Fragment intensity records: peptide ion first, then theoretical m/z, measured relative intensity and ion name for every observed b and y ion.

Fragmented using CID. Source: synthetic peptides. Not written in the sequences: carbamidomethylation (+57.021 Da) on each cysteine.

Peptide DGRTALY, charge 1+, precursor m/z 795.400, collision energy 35
• 329.157 (5.00) (b3)
• 430.204 (2.00) (b4)
• 467.250 (1.00) (y4)
• 501.242 (4.00) (b5)
• 614.326 (22.00) (b6)
• 623.351 (3.00) (y5)
• 680.373 (100.00) (y6)

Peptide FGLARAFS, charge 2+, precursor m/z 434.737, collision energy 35
• 205.097 (39.99) (b2)
• 253.118 (10.00) (y2)
• 273.163 (13.00) (b5(2+))
• 276.150 (1.00) (y5(2+))
• 308.682 (2.00) (b6(2+))
• 318.181 (26.00) (b3)
• 324.155 (5.00) (y3)
• 332.692 (30.00) (y6(2+))
• 361.203 (8.00) (y7(2+))
• 382.216 (66.99) (b7(2+))
• 389.218 (9.00) (b4)
• 480.257 (26.00) (y4)
• 545.319 (20.00) (b5)
• 551.294 (100.00) (y5)
• 616.357 (20.00) (b6)
• 664.378 (62.01) (y6)
• 721.399 (39.99) (y7)
• 763.425 (33.01) (b7)

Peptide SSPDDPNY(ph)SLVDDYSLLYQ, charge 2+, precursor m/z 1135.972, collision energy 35
• 387.151 (4.26) (b4)
• 423.224 (13.83) (y3)
• 502.178 (12.77) (b5)
• 536.308 (8.51) (y4)
• 599.231 (2.13) (b6)
• 623.340 (11.70) (y5)
• 713.274 (12.77) (b7)
• 786.403 (15.96) (y6)
• 901.430 (13.83) (y7)
• 956.303 (45.74) (b8)
• 1016.457 (95.74) (y8)
• 1043.335 (7.45) (b9)
• 1115.526 (19.16) (y9)
• 1156.419 (23.40) (b10)
• 1228.610 (10.64) (y10)
• 1255.488 (95.74) (b11)
• 1315.642 (47.87) (y11)
• 1370.515 (9.58) (b12)
• 1485.542 (7.45) (b13)
• 1648.605 (48.94) (b14)
• 1672.714 (3.19) (y13)
• 1735.637 (3.19) (b15)
• 1769.767 (59.58) (y14)
• 1848.721 (36.18) (b16)
• 1884.794 (6.38) (y15)
• 1961.805 (100.00) (b17)

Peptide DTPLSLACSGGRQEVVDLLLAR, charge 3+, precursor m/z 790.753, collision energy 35
• 246.156 (12.00) (y2)
• 359.240 (32.01) (y3)
• 427.219 (8.00) (b4)
• 472.324 (28.00) (y4)
• 585.408 (20.00) (y5)
• 608.293 (12.00) (b12(2+))
• 627.335 (12.00) (b6)
• 656.391 (12.00) (y11(2+))
• 672.322 (20.00) (b13(2+))
• 684.902 (24.00) (y12(2+))
• 698.372 (12.00) (b7)
• 700.435 (43.99) (y6)
• 713.412 (39.99) (y13(2+))
• 736.844 (100.00) (b14(2+))
• 756.928 (20.00) (y14(2+))
• 799.504 (68.02) (y7)
• 835.912 (39.99) (b16(2+))
• 836.944 (68.02) (y15(2+))
• 872.462 (68.02) (y16(2+))
• 893.425 (24.00) (b17(2+))
• 898.572 (48.00) (y8)
• 929.004 (36.01) (y17(2+))
• 945.435 (8.00) (b9)
• 949.967 (56.01) (b18(2+))
• 972.520 (60.01) (y18(2+))
• 1006.510 (100.00) (b19(2+))
• 1027.615 (16.00) (y9)
• 1029.062 (12.00) (y19(2+))
• 1059.478 (12.00) (b11)
• 1063.052 (75.98) (b20(2+))
• 1077.589 (79.98) (y20(2+))
• 1098.570 (24.00) (b21(2+))
• 1155.673 (4.00) (y10)
• 1215.579 (8.00) (b12)